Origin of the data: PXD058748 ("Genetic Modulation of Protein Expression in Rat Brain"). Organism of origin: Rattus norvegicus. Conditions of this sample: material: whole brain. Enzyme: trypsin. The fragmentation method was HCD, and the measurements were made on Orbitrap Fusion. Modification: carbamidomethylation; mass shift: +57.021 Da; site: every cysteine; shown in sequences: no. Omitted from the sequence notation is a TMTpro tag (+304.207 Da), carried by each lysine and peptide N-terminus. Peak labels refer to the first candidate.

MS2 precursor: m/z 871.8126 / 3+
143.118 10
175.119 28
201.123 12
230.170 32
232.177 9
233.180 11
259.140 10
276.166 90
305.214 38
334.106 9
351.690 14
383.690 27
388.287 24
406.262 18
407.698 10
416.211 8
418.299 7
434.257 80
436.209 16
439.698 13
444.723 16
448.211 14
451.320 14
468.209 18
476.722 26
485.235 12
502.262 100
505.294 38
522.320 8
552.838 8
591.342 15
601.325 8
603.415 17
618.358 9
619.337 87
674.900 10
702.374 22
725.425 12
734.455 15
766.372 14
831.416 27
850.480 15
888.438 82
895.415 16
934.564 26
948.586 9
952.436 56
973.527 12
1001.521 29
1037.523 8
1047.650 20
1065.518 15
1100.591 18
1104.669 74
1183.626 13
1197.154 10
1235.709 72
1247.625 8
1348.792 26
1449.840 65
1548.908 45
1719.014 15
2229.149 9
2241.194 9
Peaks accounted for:
y1: 175.119
internal-VT: 201.123
y2-NH3: 259.140
y2: 276.166
cleaved tag: 305.214
internal-M(ox)EG: 334.106
a1: 406.262
b1: 434.257
y4-NH3: 485.235
y4: 502.262
b2: 505.294
y7(2+): 552.838
a3: 591.342
b3-H2O: 601.325
internal-GLK: 603.415
y8(2+): 618.358
b3: 619.337
y9(2+): 674.900
b4-CH4SO: 702.374
y10(2+): 725.425
internal-MGLK: 734.455
b4: 766.372
b5-CH4SO: 831.416
precursor-CH4SO(3+): 850.480
b6-CH4SO: 888.438
b5: 895.415
y5: 934.564
b6: 952.436
b7-CH4SO: 1001.521
a7: 1037.523
y6: 1047.650
b7: 1065.518
b8-CH4SO: 1100.591
y7: 1104.669
y8: 1235.709
b9-H2O: 1247.625
y9: 1348.792
y10: 1449.840
y11: 1548.908
y13: 1719.014
What it could be:
#1 EANM(ox)EGIVTIMGLKPETR - 0.99
Mods: oxidation on M4
Calculated monoisotopic mass: 2612.4163 Da
Intensity explained: 79%
Bond coverage: 16 of 17
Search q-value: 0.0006
Taxon: Rattus norvegicus
Residues the ladder does not order: P15-E16